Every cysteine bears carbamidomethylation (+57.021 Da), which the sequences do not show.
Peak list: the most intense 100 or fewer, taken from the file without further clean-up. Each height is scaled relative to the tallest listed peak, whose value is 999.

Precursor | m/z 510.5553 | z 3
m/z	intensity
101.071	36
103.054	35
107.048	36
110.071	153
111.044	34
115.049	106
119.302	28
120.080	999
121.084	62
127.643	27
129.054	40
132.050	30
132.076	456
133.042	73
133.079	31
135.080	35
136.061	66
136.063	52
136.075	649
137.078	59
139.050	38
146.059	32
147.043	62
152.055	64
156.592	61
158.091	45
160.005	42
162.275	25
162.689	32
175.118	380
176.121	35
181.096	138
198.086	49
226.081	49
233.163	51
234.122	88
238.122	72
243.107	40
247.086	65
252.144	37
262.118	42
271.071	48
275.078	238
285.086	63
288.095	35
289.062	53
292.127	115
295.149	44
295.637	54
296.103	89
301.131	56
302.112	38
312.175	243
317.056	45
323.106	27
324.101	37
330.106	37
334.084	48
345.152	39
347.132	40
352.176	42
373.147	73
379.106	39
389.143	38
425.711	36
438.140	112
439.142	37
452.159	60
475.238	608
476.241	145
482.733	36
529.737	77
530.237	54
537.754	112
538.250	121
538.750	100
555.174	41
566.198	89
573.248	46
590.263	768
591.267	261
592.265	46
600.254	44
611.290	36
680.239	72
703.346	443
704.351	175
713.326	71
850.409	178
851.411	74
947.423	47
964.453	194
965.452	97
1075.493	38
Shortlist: {"NCYQNFLDYHR": 0.99}
Mods: only the fixed ones
Elemental formula: C67H92N20O20S
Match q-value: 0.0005
Protein: Cytochrome c oxidase subunit 6B2 (COX6B2, Q6YFP9)
Precursor neutral mass: 1528.644 Da
Fragment matches: 101.071: immonium Q; 110.071: immonium H; 120.080: immonium F; 121.084: immonium F 13C; 133.042: immonium C(cam); 136.075: immonium Y; 137.078: immonium Y 13C; 156.592: y2++; 158.091: y1-NH3+; 175.118: y1+; 176.121: y1+ 13C; 234.122: internal NF-CO; 238.122: y3++; 243.107: internal QN; 247.086: a2+; 262.118: internal NF; 275.078: b2+; 292.127: internal YQ; 295.149: y2-NH3+; 295.637: y4++; 296.103: internal CY-CO; 312.175: y2+; 324.101: internal CY; 352.176: y5++; 425.711: y6++; 438.140: b3+; 439.142: b3+ 13C; 452.159: internal CYQ; 475.238: y3+; 476.241: y3+ 13C; 482.733: y7++; 537.754: y8-H2O++; 538.250: y8-NH3++; 538.750: y8-NH3++ 13C; 566.198: b4+; 590.263: y4+; 591.267: y4+ 13C; 680.239: b5+; 703.346: y5+; 704.351: y5+ 13C; 850.409: y6+; 851.411: y6+ 13C; 947.423: y7-NH3+; 964.453: y7+; 965.452: y7+ 13C; 1075.493: y8-NH3+

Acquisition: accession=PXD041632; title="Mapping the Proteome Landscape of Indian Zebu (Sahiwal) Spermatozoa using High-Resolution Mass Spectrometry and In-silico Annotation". Sampled organism(s): Bos taurus. Sample details: strain: Sahiwal; material: spermatozoa. Digestion of the proteins employed trypsin. Spectra were acquired on maXis.